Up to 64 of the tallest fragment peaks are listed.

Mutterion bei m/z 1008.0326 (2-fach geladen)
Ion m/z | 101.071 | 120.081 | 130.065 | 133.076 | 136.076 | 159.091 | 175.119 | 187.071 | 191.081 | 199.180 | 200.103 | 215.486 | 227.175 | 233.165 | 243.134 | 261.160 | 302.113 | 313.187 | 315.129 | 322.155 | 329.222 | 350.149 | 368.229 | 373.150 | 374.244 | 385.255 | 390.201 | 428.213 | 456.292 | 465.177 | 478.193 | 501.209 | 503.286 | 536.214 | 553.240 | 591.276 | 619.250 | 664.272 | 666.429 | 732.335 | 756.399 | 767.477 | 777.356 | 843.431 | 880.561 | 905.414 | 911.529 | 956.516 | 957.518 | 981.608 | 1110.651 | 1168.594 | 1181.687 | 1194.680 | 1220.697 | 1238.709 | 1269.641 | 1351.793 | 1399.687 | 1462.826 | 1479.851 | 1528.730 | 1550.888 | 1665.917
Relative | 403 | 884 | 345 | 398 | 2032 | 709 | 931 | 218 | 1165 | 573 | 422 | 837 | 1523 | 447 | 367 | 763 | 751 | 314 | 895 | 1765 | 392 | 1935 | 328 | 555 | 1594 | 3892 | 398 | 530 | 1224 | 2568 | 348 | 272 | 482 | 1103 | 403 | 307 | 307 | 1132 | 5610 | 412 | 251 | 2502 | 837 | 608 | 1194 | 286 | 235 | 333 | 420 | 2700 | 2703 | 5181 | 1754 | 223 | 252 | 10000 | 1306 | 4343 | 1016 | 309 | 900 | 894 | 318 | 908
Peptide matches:
  YWDAQLGAETLTPIAPIR | 99%
Modifications: none | Elemental formula: C93H143N23O27 | Calculated mass: 2014.0524 Da | Error: -0.9 ppm | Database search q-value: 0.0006 | Organism: Synechocystis sp. | Stretches of unproven order: Y1-W2, P13-I14, P16-I17
Identified fragments:
ion	m/z
y1+	175.119
y3+	385.255
y4+	456.292
y6+	666.429
y7+	767.477
y8+	880.561
y9+	981.608
y10+	1110.651
y11+	1181.687
y12+	1238.709
y13+	1351.793
y14+	1479.851
y15+	1550.888
y16+	1665.917
b2+	350.149
b3+	465.177
b4+	536.214
b5+	664.272
b6+	777.356
b8+	905.414
y3-NH3+	368.229
y12-H2O+	1220.697
y14-NH3+	1462.826
a2+	322.155
DA internal	187.071
AQ internal	200.103
WD internal	302.113
AQL internal	313.187
DAQ internal	315.129
WDA internal	373.150
DAQL internal	428.213
WDAQ internal	501.209
imm(Q)	101.071
imm(Y)	136.076
imm(W)	159.091

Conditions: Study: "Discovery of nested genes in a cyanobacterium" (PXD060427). Sample source (organism): Synechocystis sp. PCC 6803. Experimental condition: strain: PCC 6803; material: cells; genotype: wild type with plasmid pVZ322S expressing Slr1079-3xFLAG; treatment: bait: Slr1079-3xFLAG; time: 24 h after rhamnose induction; medium: CD medium (high-density cultivation); extract: anti-FLAG co-immunoprecipitation eluate. Peptides were generated by digestion with trypsin. Acquired on Q Exactive HF. Where isotope peaks gave a fragment's charge, it was converted to its singly charged m/z.